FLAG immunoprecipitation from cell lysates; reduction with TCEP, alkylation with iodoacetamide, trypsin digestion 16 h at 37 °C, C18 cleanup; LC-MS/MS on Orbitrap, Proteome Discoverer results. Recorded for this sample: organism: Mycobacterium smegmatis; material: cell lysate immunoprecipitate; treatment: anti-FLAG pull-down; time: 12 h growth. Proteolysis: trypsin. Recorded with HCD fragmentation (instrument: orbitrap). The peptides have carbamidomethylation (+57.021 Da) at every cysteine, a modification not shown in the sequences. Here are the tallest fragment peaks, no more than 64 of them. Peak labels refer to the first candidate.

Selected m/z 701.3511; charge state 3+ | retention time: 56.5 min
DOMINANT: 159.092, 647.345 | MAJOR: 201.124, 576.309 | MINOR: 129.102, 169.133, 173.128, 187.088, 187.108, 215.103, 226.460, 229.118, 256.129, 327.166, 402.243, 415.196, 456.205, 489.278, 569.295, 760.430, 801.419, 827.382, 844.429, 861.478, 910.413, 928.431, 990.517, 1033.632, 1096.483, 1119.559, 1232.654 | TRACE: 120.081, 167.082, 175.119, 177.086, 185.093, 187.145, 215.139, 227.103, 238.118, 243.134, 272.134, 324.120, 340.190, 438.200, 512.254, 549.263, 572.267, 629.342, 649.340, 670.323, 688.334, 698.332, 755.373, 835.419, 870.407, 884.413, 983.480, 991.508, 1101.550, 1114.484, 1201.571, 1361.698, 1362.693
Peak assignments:
  159.092 immonium W
  167.082 int(PS-H2O)
  175.119 y1
  185.093 int(PS)
  187.145 int(TI-CO)
  201.124 a2
  215.139 int(TI)
  229.118 b2
  238.118 int(PSA-H2O)
  243.134 int(EI)
  256.129 int(PSA)
  272.134 y2-NH3
  327.166 int(PSAA)
  402.243 y3
  415.196 b3
  456.205 int(PSAAE)
  489.278 y4
  512.254 b4
  569.295 int(PSAAEI)
  576.309 y5
  629.342 y6-H2O
  647.345 y6
  670.323 b6
  760.430 y7
  835.419 y16-H2O++
  844.429 y16++
  861.478 y8
  870.407 b8
  983.480 b9
  990.517 y9
  1101.550 y10-H2O
  1119.559 y10
  1232.654 y11
  1361.698 y12
  1362.693 y12 13C
Top candidate: DIWPSAAEIEETIASSINR
Assignment confidence: 0.99
Modified residues: none
Elemental formula: C91H144N24O33
Explained intensity: 76%
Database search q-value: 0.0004
Measured neutral mass: 2101.031 Da
Order taken from the database: D1-I2, S5-A6, I17-N18